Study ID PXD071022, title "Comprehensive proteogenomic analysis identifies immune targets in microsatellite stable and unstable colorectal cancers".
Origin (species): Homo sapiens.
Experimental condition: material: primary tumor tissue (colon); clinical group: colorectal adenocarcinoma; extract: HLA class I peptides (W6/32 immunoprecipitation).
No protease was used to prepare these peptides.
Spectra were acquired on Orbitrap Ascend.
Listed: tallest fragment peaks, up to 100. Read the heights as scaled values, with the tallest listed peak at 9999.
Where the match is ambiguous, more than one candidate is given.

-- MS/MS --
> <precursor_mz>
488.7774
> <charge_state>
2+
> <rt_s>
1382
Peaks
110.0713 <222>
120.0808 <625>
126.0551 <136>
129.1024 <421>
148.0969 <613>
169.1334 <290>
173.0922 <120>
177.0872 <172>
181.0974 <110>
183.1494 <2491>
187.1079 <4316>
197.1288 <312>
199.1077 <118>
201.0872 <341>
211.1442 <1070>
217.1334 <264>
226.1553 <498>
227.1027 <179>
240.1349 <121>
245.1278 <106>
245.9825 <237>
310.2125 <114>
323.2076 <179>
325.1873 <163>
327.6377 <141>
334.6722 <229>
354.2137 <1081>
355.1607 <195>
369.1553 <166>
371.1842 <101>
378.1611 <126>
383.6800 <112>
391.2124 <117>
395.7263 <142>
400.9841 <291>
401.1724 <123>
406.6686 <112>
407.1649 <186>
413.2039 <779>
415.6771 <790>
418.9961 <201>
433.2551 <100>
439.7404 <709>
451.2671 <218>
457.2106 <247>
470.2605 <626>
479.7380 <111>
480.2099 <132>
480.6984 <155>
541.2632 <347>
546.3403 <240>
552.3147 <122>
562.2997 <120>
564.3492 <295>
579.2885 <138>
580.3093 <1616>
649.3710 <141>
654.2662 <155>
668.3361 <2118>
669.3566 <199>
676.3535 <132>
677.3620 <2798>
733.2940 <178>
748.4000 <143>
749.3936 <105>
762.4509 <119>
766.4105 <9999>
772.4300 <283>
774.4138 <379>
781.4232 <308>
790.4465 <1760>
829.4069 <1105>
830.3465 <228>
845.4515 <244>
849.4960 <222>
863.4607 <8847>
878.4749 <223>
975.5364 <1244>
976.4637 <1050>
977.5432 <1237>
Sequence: LPPKQPEPA, 0.99
Mass error: +1.3 ppm
Intensity explained: 68%
Bond coverage: 6 of 8
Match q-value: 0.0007
Organism: Homo sapiens
Observed mass: 975.540 Da
Fragment annotation: a2+ 183.1494; y2+ 187.1079; internal-PE-CO 199.1077; b2+ 211.1442; internal-PK 226.1553; internal-PE 227.1027; internal-PPK 323.2076; internal-PKQ 354.2137; internal-QPE 355.1607; b7++ 395.7263; y4+ 413.2039; internal-PPKQ 451.2671; y5+ 541.2632; b5-H2O+ 546.3403; b5+ 564.3492; internal-PKQPE 580.3093; y6+ 669.3566; internal-PPKQPE 677.3620; y7-H2O+ 748.4000; a7+ 762.4509; y7+ 766.4105; b7-H2O+ 772.4300; b7+ 790.4465; y8-H2O+ 845.4515; y8+ 863.4607
Probable co-eluting peptide: VPIPKSHEA (2+, m/z 489.27): b2+ 197.1288; b3+ 310.2125; y6+ 668.3361; y7+ 781.4232; y8+ 878.4749